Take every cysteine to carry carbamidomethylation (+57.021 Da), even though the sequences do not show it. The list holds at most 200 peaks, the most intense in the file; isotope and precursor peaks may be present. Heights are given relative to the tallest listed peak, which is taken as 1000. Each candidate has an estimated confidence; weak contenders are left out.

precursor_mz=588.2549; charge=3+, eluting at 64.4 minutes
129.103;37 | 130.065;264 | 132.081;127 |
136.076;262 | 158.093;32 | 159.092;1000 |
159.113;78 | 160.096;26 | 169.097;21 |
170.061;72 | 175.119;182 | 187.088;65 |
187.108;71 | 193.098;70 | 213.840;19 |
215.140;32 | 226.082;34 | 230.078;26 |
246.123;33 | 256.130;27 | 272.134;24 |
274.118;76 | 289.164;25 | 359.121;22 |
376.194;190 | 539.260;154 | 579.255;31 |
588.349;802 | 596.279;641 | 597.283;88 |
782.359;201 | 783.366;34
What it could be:
1) VSSWYDNEWGYSNR (very strong)
Molecular formula: C79H103N21O26 | Precursor error: +2.6 ppm | Explained intensity: 68% | Observed mass: 1761.743 Da
Annotated peaks:
- y1, 175.119
- y2, 289.164
- y3, 376.194
- y4, 539.260
- y5, 596.279
- y6, 782.359
- b2, 187.108
- y1-NH3, 158.093
- y2-NH3, 272.134
- y5-NH3, 579.255
- b2-H2O, 169.097
- b3-H2O, 256.130
- a2, 159.113
- int. DN, 230.078
- int. SW-CO, 246.123
- int. SW, 274.118
- int. DNE, 359.121
- imm. Y, 136.076
- imm. W, 159.092
- imm. W+i, 160.096
- y5+i, 597.283
- y6+i, 783.366

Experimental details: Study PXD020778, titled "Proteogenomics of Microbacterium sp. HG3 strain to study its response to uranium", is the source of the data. Sample origin: Microbacterium sp. Sample conditions: strain: HG3. Protease used: trypsin. Acquired on Q Exactive HF.